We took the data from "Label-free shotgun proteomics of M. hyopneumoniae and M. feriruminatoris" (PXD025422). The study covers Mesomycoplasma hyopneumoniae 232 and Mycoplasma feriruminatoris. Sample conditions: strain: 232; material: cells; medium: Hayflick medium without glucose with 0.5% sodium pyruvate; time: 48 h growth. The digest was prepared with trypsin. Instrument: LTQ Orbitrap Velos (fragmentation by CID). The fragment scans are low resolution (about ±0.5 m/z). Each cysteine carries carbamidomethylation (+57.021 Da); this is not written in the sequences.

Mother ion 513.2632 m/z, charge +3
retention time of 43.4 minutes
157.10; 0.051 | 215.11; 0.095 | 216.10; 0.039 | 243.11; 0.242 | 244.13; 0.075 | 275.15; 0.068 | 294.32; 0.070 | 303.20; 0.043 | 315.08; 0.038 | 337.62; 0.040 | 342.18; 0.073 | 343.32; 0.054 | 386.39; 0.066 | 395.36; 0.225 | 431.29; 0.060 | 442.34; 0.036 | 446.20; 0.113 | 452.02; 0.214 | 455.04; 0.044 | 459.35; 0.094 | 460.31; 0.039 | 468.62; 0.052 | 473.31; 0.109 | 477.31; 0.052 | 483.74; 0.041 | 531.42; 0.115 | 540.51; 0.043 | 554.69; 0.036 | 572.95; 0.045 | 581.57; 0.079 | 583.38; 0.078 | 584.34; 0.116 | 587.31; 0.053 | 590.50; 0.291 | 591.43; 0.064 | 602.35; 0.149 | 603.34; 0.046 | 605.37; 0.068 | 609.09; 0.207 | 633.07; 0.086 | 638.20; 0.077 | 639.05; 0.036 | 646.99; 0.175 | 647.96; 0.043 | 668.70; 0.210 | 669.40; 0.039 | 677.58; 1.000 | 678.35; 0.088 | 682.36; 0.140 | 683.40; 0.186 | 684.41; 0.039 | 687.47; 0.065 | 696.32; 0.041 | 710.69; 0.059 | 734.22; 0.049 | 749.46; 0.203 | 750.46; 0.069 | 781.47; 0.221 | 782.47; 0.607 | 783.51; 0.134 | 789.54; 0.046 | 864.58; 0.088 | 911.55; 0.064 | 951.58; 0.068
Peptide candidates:
- AIHHQSDFENIVK: 99%
Modified residues: none
Molecular formula: C68H104N20O21
Monoisotopic mass: 1536.7685 Da
Precursor error: -0.5 ppm
Cleavages seen: 10 of 12
Taxon: Mesomycoplasma hyopneumoniae
Measured neutral mass: 1536.768 Da
Termini: one end was not made by the enzyme
Stretches of unproven order: A1-I2, V12-K13
Annotation:
* 473.31 = y4
* 602.35 = y5 +E
* 749.46 = y6 +F
* 864.58 = y7 +D
* 951.58 = y8 +S
* 540.51 = y9²⁺ +Q
* 609.09 = y10²⁺ +H
* 677.58 = y11²⁺ +H
* 452.02 = y11³⁺
* 459.35 = b4
* 587.31 = b5 +Q
* 789.54 = b7 +SD
* 395.36 = b7²⁺
* 590.50 = b10²⁺ +FEN
* 646.99 = b11²⁺ +I
* 584.34 = y5-H2O
* 531.42 = y9-H2O²⁺
* 157.10 = a2
* 460.31 = b4 isotope
* 603.34 = y5 isotope
* 750.46 = y6 isotope